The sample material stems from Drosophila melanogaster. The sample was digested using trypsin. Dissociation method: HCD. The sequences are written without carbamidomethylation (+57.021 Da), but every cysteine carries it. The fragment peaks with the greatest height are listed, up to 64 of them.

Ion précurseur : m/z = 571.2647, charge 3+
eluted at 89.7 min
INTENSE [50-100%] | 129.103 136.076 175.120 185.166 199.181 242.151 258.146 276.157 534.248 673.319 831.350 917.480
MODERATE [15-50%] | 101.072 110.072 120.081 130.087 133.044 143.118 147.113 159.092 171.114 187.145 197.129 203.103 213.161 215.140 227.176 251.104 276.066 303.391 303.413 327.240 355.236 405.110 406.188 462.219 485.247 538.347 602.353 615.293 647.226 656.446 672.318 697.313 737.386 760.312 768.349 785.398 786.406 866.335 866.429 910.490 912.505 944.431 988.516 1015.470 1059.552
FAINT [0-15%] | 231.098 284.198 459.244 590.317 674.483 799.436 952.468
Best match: DYCAHLAIAYQACR
P(correct): 99%
Mods: only the fixed ones
Monoisotopic mass: 1710.7606 Da
Error: +6.8 ppm
Explained intensity: 30%
Bond coverage: 8 of 13
Ion assignments: Q immonium at 101.072; H immonium at 110.072; C(cam) immonium at 133.044; Y immonium at 136.076; y1 at 175.120; a2 at 251.104; y3 at 406.188; y4 at 534.248; b5 at 647.226; y5 at 697.313; b6 at 760.312; y6 at 768.349; b7 at 831.350; b8 at 944.431; y8 at 952.468; b9 at 1015.470